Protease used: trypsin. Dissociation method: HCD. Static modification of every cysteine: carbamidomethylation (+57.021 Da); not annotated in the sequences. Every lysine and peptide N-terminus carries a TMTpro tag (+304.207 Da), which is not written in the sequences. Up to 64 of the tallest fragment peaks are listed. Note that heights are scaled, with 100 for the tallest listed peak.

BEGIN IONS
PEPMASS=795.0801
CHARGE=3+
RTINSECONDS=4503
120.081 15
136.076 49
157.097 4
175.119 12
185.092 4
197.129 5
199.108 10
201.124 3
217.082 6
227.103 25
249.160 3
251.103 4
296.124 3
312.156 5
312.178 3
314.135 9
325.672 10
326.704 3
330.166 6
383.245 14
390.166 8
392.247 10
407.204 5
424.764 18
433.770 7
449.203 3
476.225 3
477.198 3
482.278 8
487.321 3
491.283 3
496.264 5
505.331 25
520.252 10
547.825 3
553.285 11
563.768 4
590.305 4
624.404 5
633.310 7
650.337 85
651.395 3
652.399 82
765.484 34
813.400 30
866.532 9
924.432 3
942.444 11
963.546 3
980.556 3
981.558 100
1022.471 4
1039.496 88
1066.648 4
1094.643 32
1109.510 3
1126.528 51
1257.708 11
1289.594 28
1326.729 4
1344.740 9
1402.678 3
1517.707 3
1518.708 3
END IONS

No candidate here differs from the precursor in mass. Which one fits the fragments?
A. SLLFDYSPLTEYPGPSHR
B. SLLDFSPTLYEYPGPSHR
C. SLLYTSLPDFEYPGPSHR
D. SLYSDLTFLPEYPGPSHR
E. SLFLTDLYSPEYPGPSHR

The peptide is SLFLTDLYSPEYPGPSHR (E). In terms of matched b and y ions, the counts are 12 for A, 11 for B, 11 for C, 14 for D and 25 for E.

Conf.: confident, 99%
Explained peaks: 120.081: immonium F; 136.076: immonium Y; 157.097: SP-CO internal; 175.119: y1+; 185.092: SP internal; 199.108: PE-CO internal; 217.082: TD internal; 227.103: PE internal; 251.103: YS internal; 296.124: SPE-H2O internal; 312.156: LTD-H2O internal; 312.178: y2+; 314.135: SPE internal; 325.672: y6++; 330.166: LTD internal; 390.166: PEY internal; 392.247: b1+; 407.204: y7++; 476.225: PGPSH internal; 477.198: YSPE internal; 487.321: b2-H2O+; 496.264: y4+; 505.331: b2+; 520.252: y9++; 553.285: y5+; 563.768: y10++; 624.404: a3+; 633.310: y6-NH3+; 650.337: y6+; 652.399: b3+; 765.484: b4+; 813.400: y7+; 866.532: b5+; 924.432: y8-H2O+; 942.444: y8+; 963.546: b6-H2O+; 981.558: b6+; 1022.471: y9-NH3+; 1039.496: y9+; 1066.648: a7+; 1094.643: b7+; 1109.510: y10-NH3+; 1126.528: y10+; 1257.708: b8+; 1289.594: y11+; 1326.729: b9-H2O+; 1344.740: b9+; 1402.678: y12+; 1517.707: y13+; 1518.708: y13+ M+1